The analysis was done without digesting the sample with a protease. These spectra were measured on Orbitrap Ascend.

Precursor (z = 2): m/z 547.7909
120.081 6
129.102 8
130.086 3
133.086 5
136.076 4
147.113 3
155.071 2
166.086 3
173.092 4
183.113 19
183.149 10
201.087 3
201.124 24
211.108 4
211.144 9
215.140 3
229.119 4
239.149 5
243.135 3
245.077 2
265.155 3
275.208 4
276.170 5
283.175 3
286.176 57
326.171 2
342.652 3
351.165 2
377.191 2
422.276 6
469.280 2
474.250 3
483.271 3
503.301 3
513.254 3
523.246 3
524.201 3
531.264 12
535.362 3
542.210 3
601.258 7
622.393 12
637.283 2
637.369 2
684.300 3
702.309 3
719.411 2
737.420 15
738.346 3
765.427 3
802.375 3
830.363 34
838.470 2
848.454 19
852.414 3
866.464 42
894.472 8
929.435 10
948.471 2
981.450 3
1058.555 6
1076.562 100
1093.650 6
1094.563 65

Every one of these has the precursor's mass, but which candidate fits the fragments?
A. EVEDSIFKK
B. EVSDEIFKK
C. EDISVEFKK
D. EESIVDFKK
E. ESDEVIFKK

Candidate A: EVEDSIFKK. A count of matched b and y ions gives 10 for A, 8 for B, 7 for C, 5 for D and 6 for E.

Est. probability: 99%
Assignments: 866.46 y7; 201.12 a2; 848.45 y7-H2O; 737.42 y6; 622.39 y5; 129.10 y1-H2O; 422.28 y3; 120.08 Imm-F; 211.11 b2-H2O; 275.21 y2; 229.12 b2; 147.11 y1; 535.36 y4; 483.27 y8^2+; 542.21 b5-H2O; 130.09 y1-NH3; 719.41 y6-H2O; 948.47 b8